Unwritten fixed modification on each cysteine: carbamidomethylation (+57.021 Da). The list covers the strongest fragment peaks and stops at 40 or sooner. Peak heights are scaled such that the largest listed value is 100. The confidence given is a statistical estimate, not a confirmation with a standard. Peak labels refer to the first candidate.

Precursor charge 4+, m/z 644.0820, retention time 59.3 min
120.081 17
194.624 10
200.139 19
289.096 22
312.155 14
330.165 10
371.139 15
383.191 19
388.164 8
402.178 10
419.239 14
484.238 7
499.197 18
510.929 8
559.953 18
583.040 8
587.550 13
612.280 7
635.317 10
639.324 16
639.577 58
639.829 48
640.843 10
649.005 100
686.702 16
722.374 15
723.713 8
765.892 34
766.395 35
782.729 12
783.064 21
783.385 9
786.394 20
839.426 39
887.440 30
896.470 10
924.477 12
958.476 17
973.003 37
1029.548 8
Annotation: 194.624 is y3²⁺ +RRG, 640.843 is y12²⁺, 722.374 is y13²⁺ +Y, 765.892 is y14²⁺ +S, 510.929 is y14³⁺, 839.426 is y15²⁺ +F, 559.953 is y15³⁺, 924.477 is y17²⁺ +GL, 973.003 is y18²⁺ +P, 649.005 is y18³⁺, 1029.548 is y19²⁺ +L, 686.702 is y19³⁺, 782.729 is y21³⁺ +CQ, 388.164 is b3 +QVC, 783.385 is b7, 896.470 is b8 +L, 371.139 is b3-NH3, 499.197 is b4-NH3, 612.280 is b5-NH3, 200.139 is a2, 639.577 is prec-H2O⁴⁺, 639.829 is prec-NH3⁴⁺, 289.096 is internal-CQ, 402.178 is internal-CQL, 120.081 is F immonium, 766.395 is y14²⁺ M+1, 783.064 is y21³⁺ M+1
Best hit: QVCQLPGLFSYAQHIASIDGRRG
Reliability: confident
Other possibilities: nothing close
Modifications: only the fixed ones
Elemental formula: C112H177N35O33S
Mass error: +0.8 ppm
Protein: Mitochondrial carrier homolog 2 (MTCH2, Q9Y6C9)
Position in protein: 47-69
Taxon: Homo sapiens
Residues whose order the peaks leave open: Q1-V2, A12-G20, R21-G23

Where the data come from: The origin of the sample is Homo sapiens. Conditions of this sample: clinical group: histologically normal; time: adult; material: liver; extract: SDS-PAGE gel protein fractionation; method: gel fractionation, LTQ Orbitrap Velos; fraction: 14. How were the ions fragmented? By HCD.